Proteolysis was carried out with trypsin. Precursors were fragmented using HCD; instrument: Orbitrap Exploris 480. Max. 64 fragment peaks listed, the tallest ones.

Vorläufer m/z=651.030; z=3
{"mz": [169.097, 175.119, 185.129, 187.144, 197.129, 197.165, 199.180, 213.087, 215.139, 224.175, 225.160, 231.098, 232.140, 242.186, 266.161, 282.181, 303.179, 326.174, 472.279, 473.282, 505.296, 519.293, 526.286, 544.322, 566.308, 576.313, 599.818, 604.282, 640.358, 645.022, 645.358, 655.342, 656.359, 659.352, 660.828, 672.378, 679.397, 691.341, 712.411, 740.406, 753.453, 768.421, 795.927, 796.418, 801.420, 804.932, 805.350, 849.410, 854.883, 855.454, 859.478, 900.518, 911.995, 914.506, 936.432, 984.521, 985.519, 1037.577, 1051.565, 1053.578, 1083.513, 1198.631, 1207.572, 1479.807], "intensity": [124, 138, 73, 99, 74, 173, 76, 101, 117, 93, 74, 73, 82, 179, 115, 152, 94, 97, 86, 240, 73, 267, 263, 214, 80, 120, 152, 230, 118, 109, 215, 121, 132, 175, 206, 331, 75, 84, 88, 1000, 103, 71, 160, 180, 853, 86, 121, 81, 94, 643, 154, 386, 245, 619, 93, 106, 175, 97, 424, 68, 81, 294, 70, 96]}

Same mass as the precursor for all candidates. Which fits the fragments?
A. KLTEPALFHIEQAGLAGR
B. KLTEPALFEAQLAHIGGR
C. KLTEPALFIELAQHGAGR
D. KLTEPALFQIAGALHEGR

A, peptide KLTEPALFHIEQAGLAGR. Counting the matched b and y ions gives 26 for A, 17 for B, 18 for C and 17 for D.

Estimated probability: 0.99
Fragment assignments: 169.097: internal PA; 175.119: y1; 185.129: internal AL; 187.144: internal LT-CO; 197.129: internal LT-H2O; 213.087: internal TE-H2O; 215.139: internal LT; 224.175: b2-H2O; 225.160: b2-NH3; 231.098: internal TE; 232.140: y2; 242.186: b2; 282.181: internal PAL; 303.179: y3; 472.279: b4; 473.282: y5; 519.293: b9^2+; 526.286: y10^2+; 544.322: y6; 566.308: internal PALFH; 599.818: y11^2+; 640.358: b6; 645.022: p-H2O^3+; 645.358: p-NH3^3+; 656.359: y12^2+; 672.378: y7; 679.397: internal PALFHI; 740.406: y14^2+; 753.453: b7; 768.421: b14^2+; 795.927: y15-H2O^2+; 796.418: y15-NH3^2+; 801.420: y8; 804.932: y15^2+; 855.454: y16^2+; 900.518: b8; 911.995: y17^2+; 914.506: y9; 1037.577: b9; 1051.565: y10; 1198.631: y11; 1479.807: y14